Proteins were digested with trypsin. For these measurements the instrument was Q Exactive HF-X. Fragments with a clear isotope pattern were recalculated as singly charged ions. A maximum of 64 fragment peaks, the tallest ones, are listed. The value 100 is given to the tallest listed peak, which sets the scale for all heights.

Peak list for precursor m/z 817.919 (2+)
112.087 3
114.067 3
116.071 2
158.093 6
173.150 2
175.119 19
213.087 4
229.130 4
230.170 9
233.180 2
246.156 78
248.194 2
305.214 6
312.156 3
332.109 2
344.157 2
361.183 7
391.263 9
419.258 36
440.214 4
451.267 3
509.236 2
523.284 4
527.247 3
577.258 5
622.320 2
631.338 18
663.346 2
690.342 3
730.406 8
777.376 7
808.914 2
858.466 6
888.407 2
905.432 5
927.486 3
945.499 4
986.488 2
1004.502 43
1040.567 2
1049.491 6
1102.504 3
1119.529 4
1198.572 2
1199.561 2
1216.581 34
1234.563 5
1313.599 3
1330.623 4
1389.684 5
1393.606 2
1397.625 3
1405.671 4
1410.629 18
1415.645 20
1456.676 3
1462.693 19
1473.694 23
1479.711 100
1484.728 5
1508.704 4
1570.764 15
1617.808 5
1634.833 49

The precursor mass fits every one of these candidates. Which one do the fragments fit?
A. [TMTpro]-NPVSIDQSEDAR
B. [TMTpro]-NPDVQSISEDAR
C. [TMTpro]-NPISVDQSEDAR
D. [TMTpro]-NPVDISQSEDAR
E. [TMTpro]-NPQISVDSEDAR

Best fit: B
The b and y ion matches total 8 for A, 16 for B, 8 for C, 10 for D and 8 for E.

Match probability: 99%
Identified fragments: 175.119 -> y1, 246.156 -> y2, 361.183 -> y3, 577.258 -> y5, 690.342 -> y6, 777.376 -> y7, 905.432 -> y8, 1004.502 -> y9, 1119.529 -> y10, 1216.581 -> y11, 419.258 -> b1, 631.338 -> b3, 730.406 -> b4, 858.466 -> b5, 945.499 -> b6, 1389.684 -> b10, 158.093 -> y1-NH3, 229.130 -> y2-NH3, 344.157 -> y3-NH3, 888.407 -> y8-NH3, 986.488 -> y9-H2O, 1102.504 -> y10-NH3, 1198.572 -> y11-H2O, 1199.561 -> y11-NH3, 927.486 -> b6-H2O, 1040.567 -> b7-H2O, 391.263 -> a1, 808.914 -> parent-H2O²⁺, 1634.833 -> parent, 213.087 -> internal PD, 312.156 -> internal PDV, 332.109 -> internal SED, 440.214 -> internal PDVQ, 527.247 -> internal PDVQS, 112.087 -> imm R-NH3, 305.214 -> whole tag